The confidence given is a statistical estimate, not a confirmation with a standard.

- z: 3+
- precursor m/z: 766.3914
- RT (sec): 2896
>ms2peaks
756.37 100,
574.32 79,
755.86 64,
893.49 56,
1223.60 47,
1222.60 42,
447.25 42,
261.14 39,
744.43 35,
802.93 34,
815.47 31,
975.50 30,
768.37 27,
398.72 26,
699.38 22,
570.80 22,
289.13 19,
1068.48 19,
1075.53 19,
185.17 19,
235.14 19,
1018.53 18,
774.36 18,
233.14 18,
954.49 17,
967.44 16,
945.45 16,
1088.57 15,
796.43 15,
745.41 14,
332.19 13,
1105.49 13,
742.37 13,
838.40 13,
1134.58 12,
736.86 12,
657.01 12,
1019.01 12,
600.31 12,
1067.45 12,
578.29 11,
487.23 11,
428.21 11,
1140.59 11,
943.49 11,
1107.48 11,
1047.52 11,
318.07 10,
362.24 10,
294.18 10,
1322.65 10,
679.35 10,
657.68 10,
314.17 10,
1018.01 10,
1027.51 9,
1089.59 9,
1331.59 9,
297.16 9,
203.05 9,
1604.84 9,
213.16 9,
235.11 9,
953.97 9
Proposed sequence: VYKDLLENSM[Oxidation]LC[Carbamidomethyl]AGIPDSKK [high, 90%]
Formula: C99H165N25O33S2 | Calculated mass: 2296.1443 Da | Precursor mass error: +3.5 ppm | Intensity explained: 25% | Cleavages seen: 9 of 19 | From protein: Kallikrein-7 (KLK7, P49862) | Taxon: Homo sapiens | Order not shown by the fragments: V1-Y2, D4-N8, S9-M10, G14-I15, P16-D17, S18-K20
Ions assigned: 362.24: y3; 574.32: y5; 744.43: y7; 815.47: y8; 1088.57: y10; 953.97: y17++; 1018.01: y18++; 975.50: b8; 1322.65: b11; 774.36: y14-H2O++; 945.45: y17-NH3++; 768.37: b13-H2O++; 235.14: a2; 428.21: internal PDSK

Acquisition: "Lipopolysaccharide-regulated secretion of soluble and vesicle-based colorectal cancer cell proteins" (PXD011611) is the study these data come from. The sample was taken from Homo sapiens. Conditioned medium collected after 18 h ± LPS, concentrated, ultracentrifuged into EV pellet and soluble fraction; SDS-PAGE, lanes cut in 3 slices, in-gel trypsin digestion; nanoLC C18 60 min gradient, Q Exactive top-10 HCD DDA. Recorded for this sample: health: colorectal cancer. Enzymatic digestion was performed using trypsin. Fragment spectra were generated by HCD and measured on Q Exactive.